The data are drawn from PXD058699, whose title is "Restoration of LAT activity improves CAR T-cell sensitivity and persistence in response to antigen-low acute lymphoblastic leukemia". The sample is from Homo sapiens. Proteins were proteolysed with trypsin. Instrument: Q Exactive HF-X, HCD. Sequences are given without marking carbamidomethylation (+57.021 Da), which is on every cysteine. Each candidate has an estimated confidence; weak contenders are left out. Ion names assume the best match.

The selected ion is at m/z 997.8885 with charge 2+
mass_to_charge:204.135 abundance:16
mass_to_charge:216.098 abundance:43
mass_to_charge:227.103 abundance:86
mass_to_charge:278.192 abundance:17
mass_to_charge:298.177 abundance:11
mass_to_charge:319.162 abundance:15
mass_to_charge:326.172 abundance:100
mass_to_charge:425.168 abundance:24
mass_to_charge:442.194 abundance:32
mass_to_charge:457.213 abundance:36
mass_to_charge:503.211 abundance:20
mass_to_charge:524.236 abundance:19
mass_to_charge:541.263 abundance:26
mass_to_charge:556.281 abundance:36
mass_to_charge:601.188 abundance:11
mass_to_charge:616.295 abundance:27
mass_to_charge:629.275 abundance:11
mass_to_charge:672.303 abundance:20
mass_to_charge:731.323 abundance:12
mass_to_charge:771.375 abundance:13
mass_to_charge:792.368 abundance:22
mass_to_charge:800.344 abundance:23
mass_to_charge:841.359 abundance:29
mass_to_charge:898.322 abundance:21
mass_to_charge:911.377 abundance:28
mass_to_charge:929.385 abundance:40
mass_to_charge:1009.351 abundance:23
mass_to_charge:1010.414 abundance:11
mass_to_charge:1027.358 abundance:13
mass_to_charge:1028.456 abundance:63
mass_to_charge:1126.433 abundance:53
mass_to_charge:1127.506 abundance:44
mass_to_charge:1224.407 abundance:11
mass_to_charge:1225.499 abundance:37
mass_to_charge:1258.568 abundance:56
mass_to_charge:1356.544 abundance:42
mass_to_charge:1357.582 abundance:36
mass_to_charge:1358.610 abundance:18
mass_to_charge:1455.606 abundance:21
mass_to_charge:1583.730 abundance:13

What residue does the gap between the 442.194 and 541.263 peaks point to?
Observed 99.069, residue mass 99.068, matched to valine (V).

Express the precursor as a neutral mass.
1993.762 Da, found by subtracting 1.00728 from the m/z and multiplying the difference by 2.

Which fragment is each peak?
204.14 = y2 +GK | 319.16 = y3 +D | 601.19 = y5 +S[+79.9663]D | 1224.41 = y10 | 216.10 = b2 +TN | 442.19 = b4 +PE | 541.26 = b5 +V | 672.30 = b6 +M | 771.38 = b7 +V | 503.21 = y5-H3PO4 | 616.30 = y6-H3PO4 | 731.32 = y7-H3PO4 | 898.32 = y8-H3PO4 | 1027.36 = y9-H3PO4 | 1126.43 = y10-H3PO4 | 1225.50 = y11-H3PO4 | 1356.54 = y12-H3PO4 | 1455.61 = y13-H3PO4 | 841.36 = y15-H3PO4^2 | 425.17 = b4-NH3 | 524.24 = b5-NH3 | 227.10 = PE internal | 326.17 = PEV internal | 457.21 = PEVM internal | 556.28 = PEVMV internal

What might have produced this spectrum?
TNPEVMVVES[+79.9663]DLS[+79.9663]DDGK (0.99)

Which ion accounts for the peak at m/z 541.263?
Identity of m/z 541.263: b5 - the first 5 residues (TNPEV), charge 1+.